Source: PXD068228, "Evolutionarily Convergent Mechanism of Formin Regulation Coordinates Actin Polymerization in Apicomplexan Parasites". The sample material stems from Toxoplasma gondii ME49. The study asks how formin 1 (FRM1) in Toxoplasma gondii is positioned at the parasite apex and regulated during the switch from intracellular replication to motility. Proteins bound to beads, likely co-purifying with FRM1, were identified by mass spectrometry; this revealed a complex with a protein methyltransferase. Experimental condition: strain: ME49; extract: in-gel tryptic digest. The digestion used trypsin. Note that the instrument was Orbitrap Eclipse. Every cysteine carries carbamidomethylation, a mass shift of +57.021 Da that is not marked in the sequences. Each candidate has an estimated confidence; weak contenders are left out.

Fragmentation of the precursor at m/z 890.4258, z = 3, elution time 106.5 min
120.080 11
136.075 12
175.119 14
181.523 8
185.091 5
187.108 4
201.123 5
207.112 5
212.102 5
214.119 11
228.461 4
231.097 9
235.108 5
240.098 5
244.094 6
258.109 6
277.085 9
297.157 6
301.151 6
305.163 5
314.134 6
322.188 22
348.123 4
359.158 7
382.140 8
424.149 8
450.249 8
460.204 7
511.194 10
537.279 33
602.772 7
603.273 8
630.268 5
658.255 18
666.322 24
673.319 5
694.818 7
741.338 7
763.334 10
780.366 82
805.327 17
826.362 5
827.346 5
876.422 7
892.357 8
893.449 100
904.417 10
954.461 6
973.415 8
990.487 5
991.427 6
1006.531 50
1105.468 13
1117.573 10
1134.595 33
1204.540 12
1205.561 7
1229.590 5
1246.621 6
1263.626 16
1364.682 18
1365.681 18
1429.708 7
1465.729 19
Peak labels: [(175.119, "y1+ +R"), (322.188, "y2+ +F"), (450.249, "y3+ +Q"), (537.279, "y4+ +S"), (666.322, "y5+ +E"), (780.366, "y6+ +N"), (893.449, "y7+ +L"), (1006.531, "y8+ +L"), (1134.595, "y9+ +Q"), (1263.626, "y10+ +E"), (1364.682, "y11+ +T"), (1465.729, "y12+ +T"), (235.108, "b2+ +YA"), (382.140, "b3+ +M(+15.99)"), (658.255, "b5+ +EF"), (805.327, "b6+ +F"), (892.357, "b7+ +S"), (991.427, "b8+ +V"), (1105.468, "b9+ +N"), (1204.540, "b10+ +V"), (305.163, "y2-NH3+"), (763.334, "y6-NH3+"), (876.422, "y7-NH3+"), (1117.573, "y9-NH3+"), (973.415, "b8-H2O+"), (207.112, "a2+"), (187.108, "int(SV)"), (201.123, "int(VT)"), (214.119, "int(VN)"), (231.097, "int(TE)"), (240.098, "int(EQ-H2O)"), (244.094, "int(NE)"), (258.109, "int(EQ)"), (277.085, "int(M(+15.99)E)"), (301.151, "int(SVN)"), (348.123, "int(AM(+15.99)E)"), (359.158, "int(TEQ)"), (460.204, "int(TTEQ)"), (120.080, "F immonium"), (136.075, "Y immonium"), (1365.681, "y11+ M+1")]
Peptide call: YAM(+15.99)EFFSVNVTTEQLLNESQFR [99%]
Mods: oxidation on M3; Monoisotopic mass: 2668.2479 Da; Precursor mass error: +2.9 ppm; Explained intensity: 82%; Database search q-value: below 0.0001; From protein: protein disulfide-isomerase (TGME49_249270, S8G9U7); Organism: Toxoplasma gondii; Measured neutral mass: 2668.256 Da